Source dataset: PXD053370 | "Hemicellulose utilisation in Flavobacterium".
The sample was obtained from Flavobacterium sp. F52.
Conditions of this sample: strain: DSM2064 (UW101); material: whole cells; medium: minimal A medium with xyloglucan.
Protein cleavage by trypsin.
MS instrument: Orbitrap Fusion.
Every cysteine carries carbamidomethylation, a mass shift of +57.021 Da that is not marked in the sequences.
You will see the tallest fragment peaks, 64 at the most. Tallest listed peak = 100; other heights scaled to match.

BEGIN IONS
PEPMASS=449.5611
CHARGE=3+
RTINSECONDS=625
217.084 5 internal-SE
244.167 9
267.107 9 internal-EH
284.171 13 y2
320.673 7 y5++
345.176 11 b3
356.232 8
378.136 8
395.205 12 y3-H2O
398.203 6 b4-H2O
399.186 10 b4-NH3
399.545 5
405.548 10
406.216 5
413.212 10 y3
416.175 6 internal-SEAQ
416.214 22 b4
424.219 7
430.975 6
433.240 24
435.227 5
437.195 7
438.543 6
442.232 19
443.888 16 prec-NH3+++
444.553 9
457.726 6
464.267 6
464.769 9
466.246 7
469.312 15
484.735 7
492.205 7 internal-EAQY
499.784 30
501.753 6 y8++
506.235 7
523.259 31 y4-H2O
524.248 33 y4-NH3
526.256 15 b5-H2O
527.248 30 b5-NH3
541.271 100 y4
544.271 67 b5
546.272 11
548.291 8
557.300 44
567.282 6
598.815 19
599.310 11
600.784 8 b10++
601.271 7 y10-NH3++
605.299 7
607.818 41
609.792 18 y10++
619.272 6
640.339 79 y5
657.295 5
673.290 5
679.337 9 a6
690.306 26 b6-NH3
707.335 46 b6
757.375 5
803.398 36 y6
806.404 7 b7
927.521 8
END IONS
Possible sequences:
1. KSEAQYVQEHK | 99%
Mods: none | Chemical formula: C58H91N17O20 | Mass error: -0.9 ppm | Bond coverage: 9 of 10 | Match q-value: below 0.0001 | Neutral mass: 1345.661 Da | Order taken from the database: S2-E3